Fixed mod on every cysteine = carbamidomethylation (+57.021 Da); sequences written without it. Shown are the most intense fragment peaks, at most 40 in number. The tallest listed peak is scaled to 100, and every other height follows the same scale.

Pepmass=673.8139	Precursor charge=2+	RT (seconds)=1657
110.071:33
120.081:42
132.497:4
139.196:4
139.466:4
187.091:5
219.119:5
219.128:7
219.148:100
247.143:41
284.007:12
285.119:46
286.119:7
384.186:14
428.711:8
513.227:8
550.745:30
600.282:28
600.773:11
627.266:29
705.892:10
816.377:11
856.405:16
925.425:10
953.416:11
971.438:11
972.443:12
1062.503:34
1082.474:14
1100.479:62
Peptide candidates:
1) FVEDTKNEVHE: 0.99
Modified residues: none | Elemental formula: C58H87N15O22 | Monoisotopic mass: 1345.6150 Da | Explained intensity: 87% | Protein's organism: Homo sapiens
Assigned peaks:
imm H	110.071
imm F	120.081
a2+	219.148
b2+	247.143
y2+	285.119
y3+	384.186
y7++	428.711
y4+	513.227
y9++	550.745
b10++	600.282
y5+	627.266
b7-H2O+	816.377
y7+	856.405
y8-H2O+	953.416
y8+	971.438
y8+ isotope	972.443
b9+	1062.503
y9-H2O+	1082.474
y9+	1100.479

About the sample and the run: Sample: Homo sapiens. The fragments were produced by HCD.